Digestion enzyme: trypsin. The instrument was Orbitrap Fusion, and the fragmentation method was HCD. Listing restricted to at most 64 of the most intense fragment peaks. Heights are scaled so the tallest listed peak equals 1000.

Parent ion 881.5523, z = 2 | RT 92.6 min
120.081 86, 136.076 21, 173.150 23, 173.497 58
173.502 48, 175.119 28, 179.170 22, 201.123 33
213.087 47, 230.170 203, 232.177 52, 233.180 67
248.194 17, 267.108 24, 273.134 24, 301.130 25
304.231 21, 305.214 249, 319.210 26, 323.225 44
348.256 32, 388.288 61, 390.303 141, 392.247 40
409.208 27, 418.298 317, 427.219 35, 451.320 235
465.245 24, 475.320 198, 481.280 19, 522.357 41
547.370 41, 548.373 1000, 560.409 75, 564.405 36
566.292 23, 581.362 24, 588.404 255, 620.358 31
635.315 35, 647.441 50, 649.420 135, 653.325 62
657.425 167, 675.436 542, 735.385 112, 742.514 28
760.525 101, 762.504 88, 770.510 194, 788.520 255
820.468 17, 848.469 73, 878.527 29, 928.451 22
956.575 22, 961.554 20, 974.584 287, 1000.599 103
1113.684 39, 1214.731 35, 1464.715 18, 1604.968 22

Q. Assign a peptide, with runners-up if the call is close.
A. [TMTpro]-LGLSIPDLTPK[TMTpro] - 0.99

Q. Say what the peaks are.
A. 201.123 (int. LS); 213.087 (int. PD); 305.214 (whole tag); 390.303 (a1+); 418.298 (b1+); 427.219 (int. PDLT); 451.320 (y1+); 475.320 (b2+); 548.373 (y2+); 560.409 (a3+); 588.404 (b3+); 647.441 (a4+); 649.420 (y3+); 657.425 (b4-H2O+); 675.436 (b4+); 760.525 (a5+); 762.504 (y4+); 770.510 (b5-H2O+); 788.520 (b5+); 956.575 (y6-H2O+); 974.584 (y6+); 1000.599 (b7+); 1113.684 (b8+); 1214.731 (b9+)

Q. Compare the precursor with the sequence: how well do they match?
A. Error +0.2 ppm vs. calculated m/z 881.5521.

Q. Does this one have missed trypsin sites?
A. No, none.

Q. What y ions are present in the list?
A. y1, y2, y3, y4 and y6.